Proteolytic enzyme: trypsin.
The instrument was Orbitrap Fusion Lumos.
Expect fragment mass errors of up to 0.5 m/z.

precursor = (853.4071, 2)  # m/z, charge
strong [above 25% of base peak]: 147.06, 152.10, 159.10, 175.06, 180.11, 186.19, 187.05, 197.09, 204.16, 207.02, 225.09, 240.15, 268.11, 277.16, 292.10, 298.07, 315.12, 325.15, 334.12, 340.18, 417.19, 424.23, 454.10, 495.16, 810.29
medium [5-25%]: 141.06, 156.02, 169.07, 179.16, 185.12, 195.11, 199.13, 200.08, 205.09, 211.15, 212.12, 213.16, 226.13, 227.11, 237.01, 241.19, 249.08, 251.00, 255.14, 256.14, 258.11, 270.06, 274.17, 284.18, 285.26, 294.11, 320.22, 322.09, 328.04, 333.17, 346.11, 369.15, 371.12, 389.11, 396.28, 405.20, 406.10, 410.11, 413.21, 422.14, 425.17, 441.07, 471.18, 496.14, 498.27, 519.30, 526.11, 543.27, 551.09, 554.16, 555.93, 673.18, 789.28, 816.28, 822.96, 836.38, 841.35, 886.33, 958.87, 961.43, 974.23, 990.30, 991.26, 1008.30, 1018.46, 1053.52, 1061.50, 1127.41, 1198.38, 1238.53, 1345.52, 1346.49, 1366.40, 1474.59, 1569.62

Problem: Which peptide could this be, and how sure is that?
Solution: HSDWQRPTFAFEGK
Est. probability: 0.99
Alternative assignments: none

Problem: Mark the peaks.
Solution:
204.16  y2+
315.12  y3-H2O+
225.09  b2+
147.06  y1+
159.10  Imm-W
340.18  b3+
810.29  b6+
197.09  a2+
186.19  y2-H2O+
207.02  b2-H2O+
333.17  y3+
322.09  b3-H2O+
498.27  a4+
526.11  b4+

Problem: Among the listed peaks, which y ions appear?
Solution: y1, y2 and y3.

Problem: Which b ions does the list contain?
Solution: b2, b3, b4 and b6.

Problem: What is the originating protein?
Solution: Ribonuclease E (rne, P21513), residues 1025 to 1038.